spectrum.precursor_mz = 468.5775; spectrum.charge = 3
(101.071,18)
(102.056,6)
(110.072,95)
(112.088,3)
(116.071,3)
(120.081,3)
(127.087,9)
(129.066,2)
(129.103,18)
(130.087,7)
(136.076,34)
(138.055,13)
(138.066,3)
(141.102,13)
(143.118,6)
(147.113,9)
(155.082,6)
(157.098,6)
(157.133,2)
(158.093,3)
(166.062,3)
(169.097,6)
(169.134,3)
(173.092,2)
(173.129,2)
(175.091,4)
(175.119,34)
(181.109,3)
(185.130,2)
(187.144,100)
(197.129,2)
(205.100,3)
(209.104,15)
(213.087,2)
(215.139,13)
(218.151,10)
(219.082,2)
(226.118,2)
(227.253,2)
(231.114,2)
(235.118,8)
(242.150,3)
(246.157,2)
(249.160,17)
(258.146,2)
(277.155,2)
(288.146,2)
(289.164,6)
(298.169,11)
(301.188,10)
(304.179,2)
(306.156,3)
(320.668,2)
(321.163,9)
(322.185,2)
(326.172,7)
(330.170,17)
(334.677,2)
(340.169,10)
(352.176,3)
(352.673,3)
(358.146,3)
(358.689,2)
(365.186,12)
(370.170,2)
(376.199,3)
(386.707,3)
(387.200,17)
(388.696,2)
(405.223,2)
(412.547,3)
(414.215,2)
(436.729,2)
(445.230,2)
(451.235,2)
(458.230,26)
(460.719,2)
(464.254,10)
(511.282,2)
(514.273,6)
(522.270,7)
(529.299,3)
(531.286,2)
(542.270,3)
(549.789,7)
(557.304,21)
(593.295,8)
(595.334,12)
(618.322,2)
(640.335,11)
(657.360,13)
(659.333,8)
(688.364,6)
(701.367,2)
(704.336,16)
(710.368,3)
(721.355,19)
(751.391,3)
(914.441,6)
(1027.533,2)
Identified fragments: 110.072 [Imm-H], 112.088 [Imm-R-NH3], 136.076 [Imm-Y], 141.102 [a2], 158.093 [y1-NH3], 169.097 [b2], 175.119 [y1], 288.146 [b3-H2O], 306.156 [b3], 370.170 [y3-NH3], 376.199 [y7++], 387.200 [y3], 405.223 [int. HVAP], 412.547 [y11+++], 458.230 [y4], 514.273 [y9++], 549.789 [y10++], 557.304 [y5], 618.322 [y11++], 710.368 [b7], 751.391 [y7], 914.441 [y8], 1027.533 [y9]
Plausible peptides:
  APHALYGHVAPDR (confident, 99%)
Molecular formula: C63H94N20O17
Matched intensity: 35%
Bonds covered: 10 of 12
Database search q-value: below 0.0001
Source protein: tRNA dimethylallyltransferase (miaA, A1B964)
Position in protein: 69-81
Residues whose order the peaks leave open: A1-P2, P11-D12

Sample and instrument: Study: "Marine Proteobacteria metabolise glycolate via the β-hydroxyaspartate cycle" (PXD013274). The sample under study is from Paracoccus denitrificans PD1222. Recorded for this sample: strain: PD1222; material: cells; time: mid-exponential phase; extract: SDS lysate, tryptic peptides (SP3). Protein cleavage by trypsin. The mass spectrometer was Q Exactive.